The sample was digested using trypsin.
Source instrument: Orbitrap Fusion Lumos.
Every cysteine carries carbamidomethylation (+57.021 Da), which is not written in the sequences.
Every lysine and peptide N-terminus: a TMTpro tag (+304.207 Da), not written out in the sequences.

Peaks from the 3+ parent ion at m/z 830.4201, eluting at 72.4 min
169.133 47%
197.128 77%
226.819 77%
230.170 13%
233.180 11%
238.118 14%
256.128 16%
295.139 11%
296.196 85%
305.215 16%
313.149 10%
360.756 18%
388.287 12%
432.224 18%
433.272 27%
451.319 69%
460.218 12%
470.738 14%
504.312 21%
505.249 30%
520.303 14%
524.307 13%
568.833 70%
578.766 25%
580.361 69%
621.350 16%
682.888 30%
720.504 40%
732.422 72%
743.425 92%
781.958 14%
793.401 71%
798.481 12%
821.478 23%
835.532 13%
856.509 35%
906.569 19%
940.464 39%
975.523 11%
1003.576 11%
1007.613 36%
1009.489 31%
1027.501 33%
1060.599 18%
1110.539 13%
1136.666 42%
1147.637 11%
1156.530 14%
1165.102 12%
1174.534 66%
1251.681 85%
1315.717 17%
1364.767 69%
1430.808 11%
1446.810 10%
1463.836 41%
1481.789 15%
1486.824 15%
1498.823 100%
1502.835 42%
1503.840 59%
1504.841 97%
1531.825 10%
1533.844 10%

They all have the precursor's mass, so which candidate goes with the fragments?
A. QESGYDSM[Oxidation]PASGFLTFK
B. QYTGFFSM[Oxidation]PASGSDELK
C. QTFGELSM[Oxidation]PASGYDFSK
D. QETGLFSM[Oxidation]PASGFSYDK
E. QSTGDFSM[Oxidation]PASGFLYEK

Best fit: E
The b and y ions that match come to 2 for A, 2 for B, 2 for C, 2 for D and 15 for E.

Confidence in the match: almost certain
Fragment matches: 238.118 is int PAS-H2O, 256.128 is int PAS, 305.215 is tag ion, 313.149 is int PASG, 433.272 is b1, 451.319 is y1, 460.218 is int PASGF, 520.303 is b2, 580.361 is y2, 621.350 is b3, 743.425 is y3, 793.401 is b5, 856.509 is y4, 940.464 is b6, 1003.576 is y5, 1009.489 is b7-H2O, 1027.501 is b7, 1060.599 is y6, 1110.539 is b8-CH4SO, 1147.637 is y7, 1156.530 is b8-H2O, 1174.534 is b8, 1315.717 is y9